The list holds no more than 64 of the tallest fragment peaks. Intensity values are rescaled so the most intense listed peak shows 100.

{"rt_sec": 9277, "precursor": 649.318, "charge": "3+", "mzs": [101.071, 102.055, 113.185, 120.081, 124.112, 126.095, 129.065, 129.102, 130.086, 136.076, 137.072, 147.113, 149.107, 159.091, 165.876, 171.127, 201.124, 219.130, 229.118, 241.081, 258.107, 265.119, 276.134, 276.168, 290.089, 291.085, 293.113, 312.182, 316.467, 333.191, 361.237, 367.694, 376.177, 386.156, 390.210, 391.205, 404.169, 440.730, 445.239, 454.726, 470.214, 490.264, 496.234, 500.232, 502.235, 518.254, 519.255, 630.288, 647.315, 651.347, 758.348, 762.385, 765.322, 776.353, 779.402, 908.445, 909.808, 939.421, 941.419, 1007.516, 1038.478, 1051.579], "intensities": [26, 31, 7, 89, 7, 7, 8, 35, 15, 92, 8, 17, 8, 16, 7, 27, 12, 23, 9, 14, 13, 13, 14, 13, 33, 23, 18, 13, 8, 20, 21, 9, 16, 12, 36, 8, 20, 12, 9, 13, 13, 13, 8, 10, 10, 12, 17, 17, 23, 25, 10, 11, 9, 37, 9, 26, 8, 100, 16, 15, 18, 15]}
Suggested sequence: FKDIFQEVYEQEGWK - 99%
Modified residues: none
Chemical formula: C92H128N20O27
Calculated mass: 1944.9258 Da
Intensity explained: 68%
Backbone bonds with an ion: 12 of 14
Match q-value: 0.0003
Neutral mass: 1944.932 Da
Identified fragments:
147.113	y1 +K
333.191	y2 +W
390.210	y3 +G
519.255	y4 +E
647.315	y5 +Q
776.353	y6 +E
939.421	y7 +Y
470.214	y7++
1038.478	y8 +V
276.168	b2 +FK
391.205	b3 +D
651.347	b5 +IF
779.402	b6 +Q
908.445	b7 +E
454.726	b7++
1007.516	b8 +V
129.102	y1-H2O
130.086	y1-NH3
502.235	y4-NH3
630.288	y5-NH3
758.348	y6-H2O
762.385	b6-NH3
201.124	int(DI-CO)
229.118	int(DI)
258.107	int(QE)
265.119	int(YE-CO)
276.134	int(FQ)
293.113	int(YE)
101.071	imm. Q
102.055	imm. E
120.081	imm. F
136.076	imm. Y
159.091	imm. W

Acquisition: The sample was sourced from Physcomitrium patens. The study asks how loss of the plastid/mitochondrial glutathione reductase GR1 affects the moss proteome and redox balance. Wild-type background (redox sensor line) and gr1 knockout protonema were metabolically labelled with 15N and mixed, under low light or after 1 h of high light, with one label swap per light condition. Sample details: material: protonema; treatment: high light; time: 1 h; mixed genotypes: wild type background (plastid roGFP2 sensor line) and gr1 knockout. Protein cleavage by trypsin. Instrument used: Q Exactive. Fragmentation used: HCD.